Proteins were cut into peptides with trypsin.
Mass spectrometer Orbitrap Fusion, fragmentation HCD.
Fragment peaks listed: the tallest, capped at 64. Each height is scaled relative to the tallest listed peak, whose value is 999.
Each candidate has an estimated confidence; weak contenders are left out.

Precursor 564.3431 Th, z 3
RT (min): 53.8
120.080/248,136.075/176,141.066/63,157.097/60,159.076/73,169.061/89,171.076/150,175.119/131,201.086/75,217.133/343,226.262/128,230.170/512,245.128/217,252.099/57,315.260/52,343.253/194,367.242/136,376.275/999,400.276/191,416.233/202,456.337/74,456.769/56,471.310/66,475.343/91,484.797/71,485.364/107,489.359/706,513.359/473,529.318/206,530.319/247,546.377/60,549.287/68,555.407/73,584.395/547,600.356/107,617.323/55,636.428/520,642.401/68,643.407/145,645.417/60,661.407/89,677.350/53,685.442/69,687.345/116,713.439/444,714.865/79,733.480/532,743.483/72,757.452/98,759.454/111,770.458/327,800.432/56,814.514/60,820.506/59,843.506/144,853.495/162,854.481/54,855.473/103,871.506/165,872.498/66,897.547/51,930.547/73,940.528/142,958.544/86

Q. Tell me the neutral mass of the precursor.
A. With 1.00728 as the proton mass, (m/z − 1.00728) × 3 = 1690.007 Da.

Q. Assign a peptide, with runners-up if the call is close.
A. (+229.16)-LGLAEGTSPFIK(+229.16)
Chance of being right: 99%

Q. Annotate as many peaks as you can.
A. {"Imm-F": 120.080, "int. GT-H2O": 141.066, "int. GT": 159.076, "int. AE": 201.086, "int. PF-CO": 217.133, "cleaved tag": 230.170, "int. PF": 245.128, "a(1)": 315.260, "b(1)": 343.253, "y(4)^2+": 367.242, "y(1)": 376.275, "b(2)": 400.276, "a(3)": 485.364, "y(2)": 489.359, "b(3)": 513.359, "b(4)": 584.395, "y(3)": 636.428, "a(5)": 685.442, "b(5)": 713.439, "y(4)": 733.480, "b(6)": 770.458, "y(5)": 820.506, "a(7)": 843.506, "b(7)-H2O": 853.495, "b(7)": 871.506, "a(8)": 930.547, "b(8)-H2O": 940.528, "b(8)": 958.544}

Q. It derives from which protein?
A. Non-receptor tyrosine-protein kinase TYK2 (TYK2, P29597), residues 745 to 756.

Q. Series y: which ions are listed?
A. y1, y2, y3, y4 and y5.

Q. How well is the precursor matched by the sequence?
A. Against the calculated m/z of 564.3430, the error is +0.2 ppm.